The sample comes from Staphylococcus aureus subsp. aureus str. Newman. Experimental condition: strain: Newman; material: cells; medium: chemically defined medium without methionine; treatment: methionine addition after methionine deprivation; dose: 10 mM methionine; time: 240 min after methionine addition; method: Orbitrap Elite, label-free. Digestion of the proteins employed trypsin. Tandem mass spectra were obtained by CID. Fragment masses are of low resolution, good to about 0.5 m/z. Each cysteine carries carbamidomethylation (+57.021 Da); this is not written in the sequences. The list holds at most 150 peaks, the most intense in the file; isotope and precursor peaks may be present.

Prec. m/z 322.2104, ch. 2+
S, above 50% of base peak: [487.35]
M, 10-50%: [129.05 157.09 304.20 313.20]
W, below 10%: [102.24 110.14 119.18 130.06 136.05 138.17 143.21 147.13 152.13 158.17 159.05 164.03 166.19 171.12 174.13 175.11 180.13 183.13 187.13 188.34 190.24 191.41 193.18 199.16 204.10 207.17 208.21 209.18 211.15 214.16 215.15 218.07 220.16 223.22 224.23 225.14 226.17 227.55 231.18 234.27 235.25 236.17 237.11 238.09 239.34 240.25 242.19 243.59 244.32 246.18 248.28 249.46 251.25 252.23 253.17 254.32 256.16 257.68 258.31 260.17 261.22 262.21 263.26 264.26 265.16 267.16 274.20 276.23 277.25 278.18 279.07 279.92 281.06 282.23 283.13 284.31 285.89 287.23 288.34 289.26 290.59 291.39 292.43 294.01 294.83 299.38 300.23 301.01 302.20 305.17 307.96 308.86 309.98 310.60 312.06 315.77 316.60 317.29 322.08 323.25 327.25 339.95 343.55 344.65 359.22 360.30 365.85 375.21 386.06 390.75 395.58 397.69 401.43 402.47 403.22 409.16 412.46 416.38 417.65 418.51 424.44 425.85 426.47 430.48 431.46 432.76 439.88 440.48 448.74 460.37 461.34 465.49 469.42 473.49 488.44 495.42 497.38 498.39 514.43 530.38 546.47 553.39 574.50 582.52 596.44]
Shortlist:
1. GVGLLGK (99%)
Precursor error: -0.3 ppm | Matched intensity: 56% | Bonds covered: 3 of 6 | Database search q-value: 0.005 | Measured neutral mass: 642.406 Da | Termini: one end was not made by the enzyme | Residues the ladder does not order: G1-V2, G3-L4, G6-K7
Fragment matches:
204.10	y2
317.29	y3
487.35	y5
157.09	b2
187.13	y2-NH3
129.05	a2 or y1-H2O
313.20	p-H2O^2
488.44	y5 iso1